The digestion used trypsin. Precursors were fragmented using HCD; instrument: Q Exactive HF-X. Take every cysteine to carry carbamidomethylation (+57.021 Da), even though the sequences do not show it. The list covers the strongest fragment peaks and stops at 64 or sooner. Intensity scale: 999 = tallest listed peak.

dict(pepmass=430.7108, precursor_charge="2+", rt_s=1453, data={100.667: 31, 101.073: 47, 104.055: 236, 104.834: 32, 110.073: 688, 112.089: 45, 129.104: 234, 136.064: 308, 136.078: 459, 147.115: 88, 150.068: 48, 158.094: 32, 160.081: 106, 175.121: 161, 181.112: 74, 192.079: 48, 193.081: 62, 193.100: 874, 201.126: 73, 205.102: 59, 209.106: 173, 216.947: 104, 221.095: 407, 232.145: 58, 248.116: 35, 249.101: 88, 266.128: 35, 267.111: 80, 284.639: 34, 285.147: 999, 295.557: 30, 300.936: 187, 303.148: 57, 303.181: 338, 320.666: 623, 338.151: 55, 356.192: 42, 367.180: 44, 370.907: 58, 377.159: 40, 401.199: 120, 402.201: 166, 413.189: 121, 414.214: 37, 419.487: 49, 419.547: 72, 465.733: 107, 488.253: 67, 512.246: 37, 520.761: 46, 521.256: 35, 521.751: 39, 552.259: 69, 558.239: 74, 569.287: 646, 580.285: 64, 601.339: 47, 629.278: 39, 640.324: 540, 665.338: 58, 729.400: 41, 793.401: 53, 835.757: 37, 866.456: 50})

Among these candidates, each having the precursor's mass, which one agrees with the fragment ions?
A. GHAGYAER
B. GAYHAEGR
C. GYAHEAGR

GYAHEAGR (C).

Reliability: 99%
Marked peaks: {"y(5)^2": 285.15, "a(2)": 193.10, "imm(H)": 110.07, "y(5)": 569.29, "y(6)^2": 320.67, "y(6)": 640.32, "imm(Y)": 136.08, "b(2)": 221.10, "y(3)": 303.18, "int AH": 209.11, "y(7)^2": 402.20, "y(1)": 175.12, "int HE-H2O": 249.10, "int HE": 267.11, "int AH-CO": 181.11, "b(5)": 558.24, "y(5)-NH3": 552.26, "y(2)": 232.15, "int AHE": 338.15, "imm(R-NH3)": 112.09, "b(6)": 629.28, "y(4)-H2O": 414.21, "y(1)-NH3": 158.09}